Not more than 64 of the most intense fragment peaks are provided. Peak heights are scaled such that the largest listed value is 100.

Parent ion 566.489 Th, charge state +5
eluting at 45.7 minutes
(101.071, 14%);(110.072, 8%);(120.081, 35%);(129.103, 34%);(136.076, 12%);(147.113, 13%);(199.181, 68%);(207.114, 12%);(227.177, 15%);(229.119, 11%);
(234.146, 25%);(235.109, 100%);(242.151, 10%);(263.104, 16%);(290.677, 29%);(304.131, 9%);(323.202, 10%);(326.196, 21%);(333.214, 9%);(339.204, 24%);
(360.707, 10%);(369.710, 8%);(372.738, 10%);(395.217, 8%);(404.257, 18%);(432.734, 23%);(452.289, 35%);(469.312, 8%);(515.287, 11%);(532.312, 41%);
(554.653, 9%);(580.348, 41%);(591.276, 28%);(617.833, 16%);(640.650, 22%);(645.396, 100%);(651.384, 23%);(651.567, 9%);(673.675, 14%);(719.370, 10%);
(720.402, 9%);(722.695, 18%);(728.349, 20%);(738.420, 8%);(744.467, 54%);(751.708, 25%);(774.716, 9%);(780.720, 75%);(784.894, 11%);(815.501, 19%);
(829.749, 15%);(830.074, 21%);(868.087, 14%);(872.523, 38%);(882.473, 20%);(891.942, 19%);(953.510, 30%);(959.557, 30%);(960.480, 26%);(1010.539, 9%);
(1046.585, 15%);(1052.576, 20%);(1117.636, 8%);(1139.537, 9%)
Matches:
1) IIDFSSFVHDVLGMKSDAFKGGSNEK (prob. 99%)
Modified residues: none | Monoisotopic mass: 2827.3851 Da | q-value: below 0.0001 | Protein: Iron-sulfur cluster-binding protein (DVU_3033, Q726S3) | Species: Nitratidesulfovibrio vulgaris | Observed mass: 2827.409 Da | Order not shown by the fragments: D10-V11, G13-K15, S16-F19, G21-E25
Peak assignments: 147.113 y1; 591.276 y6; 719.370 y7; 1139.537 y11; 728.349 y14^2; 784.894 y15^2; 891.942 y17^2; 960.480 y18^2; 640.650 y18^3; 673.675 y19^3; 722.695 y20^3; 751.708 y21^3; 780.720 y22^3; 829.749 y23^3; 868.087 y24^3; 227.177 b2; 129.103 y1-18; 199.181 a2; 110.072 H immonium; 120.081 F immonium

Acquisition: The study covers Nitratidesulfovibrio vulgaris str. Hildenborough and Methanococcus maripaludis S2. The protein sample was treated with trypsin for digestion. Mass spectrometer: Orbitrap Exploris 480. Fragmentation method: HCD.